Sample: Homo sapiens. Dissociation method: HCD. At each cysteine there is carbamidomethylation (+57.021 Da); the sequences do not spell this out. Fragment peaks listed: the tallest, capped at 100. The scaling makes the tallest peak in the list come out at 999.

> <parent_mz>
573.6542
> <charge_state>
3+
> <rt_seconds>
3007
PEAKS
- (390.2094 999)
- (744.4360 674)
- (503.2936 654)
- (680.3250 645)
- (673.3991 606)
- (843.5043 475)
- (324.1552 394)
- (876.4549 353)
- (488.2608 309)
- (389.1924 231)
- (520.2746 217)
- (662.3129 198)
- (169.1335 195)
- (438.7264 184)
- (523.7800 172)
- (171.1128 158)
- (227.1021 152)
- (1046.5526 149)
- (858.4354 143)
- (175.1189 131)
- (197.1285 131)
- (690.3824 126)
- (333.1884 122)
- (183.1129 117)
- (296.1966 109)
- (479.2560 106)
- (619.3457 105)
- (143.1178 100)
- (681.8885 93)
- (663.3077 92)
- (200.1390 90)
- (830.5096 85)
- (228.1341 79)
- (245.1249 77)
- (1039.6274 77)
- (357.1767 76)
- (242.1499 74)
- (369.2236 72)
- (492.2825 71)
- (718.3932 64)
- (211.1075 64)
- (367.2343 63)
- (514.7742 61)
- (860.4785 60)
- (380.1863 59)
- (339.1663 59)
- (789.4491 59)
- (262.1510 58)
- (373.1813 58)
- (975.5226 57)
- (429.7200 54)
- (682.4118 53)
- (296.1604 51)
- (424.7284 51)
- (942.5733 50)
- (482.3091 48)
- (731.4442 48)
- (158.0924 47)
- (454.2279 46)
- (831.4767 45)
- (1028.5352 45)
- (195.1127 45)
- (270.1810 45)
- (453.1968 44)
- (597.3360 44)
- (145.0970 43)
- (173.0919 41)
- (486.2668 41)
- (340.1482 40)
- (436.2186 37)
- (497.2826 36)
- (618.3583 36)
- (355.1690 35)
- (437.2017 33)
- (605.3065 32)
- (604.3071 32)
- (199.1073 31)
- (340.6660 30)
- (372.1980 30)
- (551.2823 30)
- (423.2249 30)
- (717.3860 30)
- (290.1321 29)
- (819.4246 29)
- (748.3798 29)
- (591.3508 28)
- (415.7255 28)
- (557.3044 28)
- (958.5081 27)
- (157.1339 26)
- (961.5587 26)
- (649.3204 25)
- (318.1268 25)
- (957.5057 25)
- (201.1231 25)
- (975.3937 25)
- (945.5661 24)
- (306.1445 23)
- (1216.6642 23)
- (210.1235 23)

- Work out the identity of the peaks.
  {"y1": 175.1189, "y2": 262.1510, "y3": 333.1884, "y4": 390.2094, "y5": 503.2936, "y7": 673.3991, "y8": 744.4360, "y9": 843.5043, "y10": 942.5733, "y11": 1039.6274, "y14^2": 681.8885, "b2": 228.1341, "b3": 357.1767, "b4": 454.2279, "b5": 551.2823, "b6": 680.3250, "b9": 975.5226, "b10": 1046.5526, "b12": 1216.6642, "y1-NH3": 158.0924, "y2-NH3": 245.1249, "y4-H2O": 372.1980, "y4-NH3": 373.1813, "y5-NH3": 486.2668, "y6-NH3": 557.3044, "b2-H2O": 210.1235, "b2-NH3": 211.1075, "b3-H2O": 339.1663, "b3-NH3": 340.1482, "b4-H2O": 436.2186, "b4-NH3": 437.2017, "b6-H2O": 662.3129, "b8-H2O": 858.4354, "b9-H2O": 957.5057, "b10-H2O": 1028.5352, "a2": 200.1390, "internal VA-CO": 143.1178, "internal PV-CO": 169.1335, "internal VA": 171.1128, "internal PP": 195.1127, "internal PV": 197.1285, "internal EP-CO": 199.1073, "internal EP": 227.1021, "internal AVA": 242.1499, "internal VVA": 270.1810, "internal PVV": 296.1966, "internal EPP-H2O": 306.1445, "internal EPP": 324.1552, "internal PVVA": 367.2343, "internal VEPP": 423.2249, "internal EPPE": 453.1968, "internal PPEPV": 520.2746, "internal PPEPVV": 619.3457, "b9-H2O 13C": 958.5081}

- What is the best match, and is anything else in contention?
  {"QVEPPEPVVAVALGASR": 0.99}

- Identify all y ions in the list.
  y1, y2, y3, y4, y5, y7, y8, y9, y10, y11 and y14.